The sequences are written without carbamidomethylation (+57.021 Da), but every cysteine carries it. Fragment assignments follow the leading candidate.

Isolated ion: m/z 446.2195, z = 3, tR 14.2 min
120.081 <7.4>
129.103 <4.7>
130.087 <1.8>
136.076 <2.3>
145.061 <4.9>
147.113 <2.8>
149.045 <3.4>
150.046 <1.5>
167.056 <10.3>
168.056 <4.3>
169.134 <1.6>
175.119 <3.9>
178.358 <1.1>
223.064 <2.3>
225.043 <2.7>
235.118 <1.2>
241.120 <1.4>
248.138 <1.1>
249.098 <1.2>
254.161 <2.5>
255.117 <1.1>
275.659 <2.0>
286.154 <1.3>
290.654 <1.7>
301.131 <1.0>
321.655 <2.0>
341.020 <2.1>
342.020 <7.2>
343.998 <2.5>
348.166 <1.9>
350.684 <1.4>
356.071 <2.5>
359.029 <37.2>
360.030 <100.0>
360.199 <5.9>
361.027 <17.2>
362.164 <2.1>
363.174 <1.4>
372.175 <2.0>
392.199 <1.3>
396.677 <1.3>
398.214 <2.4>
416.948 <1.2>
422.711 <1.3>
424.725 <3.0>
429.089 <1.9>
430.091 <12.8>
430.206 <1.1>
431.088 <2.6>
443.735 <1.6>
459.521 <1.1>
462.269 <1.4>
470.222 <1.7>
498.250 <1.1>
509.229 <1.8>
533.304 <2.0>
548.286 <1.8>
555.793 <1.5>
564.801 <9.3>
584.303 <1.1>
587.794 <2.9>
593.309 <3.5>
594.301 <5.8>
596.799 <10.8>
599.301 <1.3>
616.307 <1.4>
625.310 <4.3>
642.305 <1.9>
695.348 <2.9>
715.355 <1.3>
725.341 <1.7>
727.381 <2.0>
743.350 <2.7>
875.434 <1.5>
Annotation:
- 175.12: y1
- 360.20: y3
- 594.30: y5
- 695.35: y6
- 470.22: y8++
- 596.80: y10++
- 625.31: y11++
- 145.06: b2
- 398.21: b4
- 248.14: b5++
- 642.31: b6
- 321.66: b6++
- 743.35: b7
- 286.15: y2-NH3
- 430.21: y4-NH3
- 875.43: y8-CH4SO
- 564.80: y10-CH4SO++
- 587.79: y10-H2O++
- 593.31: y11-CH4SO++
- 616.31: y11-H2O++
- 725.34: b7-H2O
- 363.17: b7-H2O++
- 509.23: b10-NH3++
- 715.36: a7
- 498.25: internal PRPM(+15.99)
- 599.30: internal PRPM(+15.99)T
- 120.08: imm. F
Proposed sequence: SGPRPM(+15.99)TFSGQR (prob. 0.99)
Mass error: +1.0 ppm

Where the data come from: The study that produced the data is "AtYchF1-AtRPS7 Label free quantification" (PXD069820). Taxon: Arabidopsis thaliana. Total protein from 11-day-old whole seedlings, chloroform-methanol precipitation, urea lysis, DTT/iodoacetamide, overnight tryptic digestion, C18 desalting; label-free LC-MS/MS on an Orbitrap Fusion Lumos. Experimental condition: material: whole seedlings; time: 11 days old. Protease: trypsin. Acquisition details: instrument Orbitrap Fusion Lumos, fragmentation HCD.